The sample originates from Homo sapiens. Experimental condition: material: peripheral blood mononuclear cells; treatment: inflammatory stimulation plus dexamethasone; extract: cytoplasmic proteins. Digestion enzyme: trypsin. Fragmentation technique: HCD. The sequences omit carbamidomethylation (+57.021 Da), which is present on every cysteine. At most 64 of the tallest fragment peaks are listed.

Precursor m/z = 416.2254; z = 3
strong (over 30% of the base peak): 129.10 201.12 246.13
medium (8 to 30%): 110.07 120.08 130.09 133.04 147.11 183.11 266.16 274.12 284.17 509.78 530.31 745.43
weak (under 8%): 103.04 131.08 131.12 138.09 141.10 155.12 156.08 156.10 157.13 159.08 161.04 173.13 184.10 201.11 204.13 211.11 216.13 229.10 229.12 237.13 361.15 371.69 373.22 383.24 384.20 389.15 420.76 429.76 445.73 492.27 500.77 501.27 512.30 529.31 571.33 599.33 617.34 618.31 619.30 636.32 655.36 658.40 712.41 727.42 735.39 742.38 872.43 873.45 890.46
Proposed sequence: DLCLSKFVHK (0.99)
Molecular formula: C56H91N15O15S
Theoretical neutral mass: 1245.6540 Da
Precursor error: +0.3 ppm
Bonds covered: 8 of 9
From protein: Serpin B9 (SERPINB9, P50453)
Position in protein: 308-317
Species: Homo sapiens
Observed mass: 1245.654 Da
Explained peaks: [(110.07, "imm. H"), (120.08, "imm. F"), (129.10, "y(1)-H2O"), (130.09, "y(1)-NH3"), (133.04, "imm. C(cam)"), (147.11, "y(1)"), (201.12, "a(2)"), (211.11, "b(2)-H2O"), (216.13, "int(SK)"), (229.12, "b(2)"), (237.13, "int(VH)"), (246.13, "int(LC-CO)"), (266.16, "y(2)-H2O"), (274.12, "int(LC)"), (284.17, "y(2)"), (361.15, "a(3)"), (373.22, "y(6)^2+"), (383.24, "y(3)"), (384.20, "int(FVH)"), (389.15, "b(3)"), (420.76, "y(7)-H2O^2+"), (429.76, "y(7)^2+"), (500.77, "y(8)-H2O^2+"), (501.27, "y(8)-H2O^2+ isotope"), (509.78, "y(8)^2+"), (512.30, "y(4)-H2O"), (530.31, "y(4)"), (658.40, "y(5)"), (727.42, "y(6)-H2O"), (745.43, "y(6)")]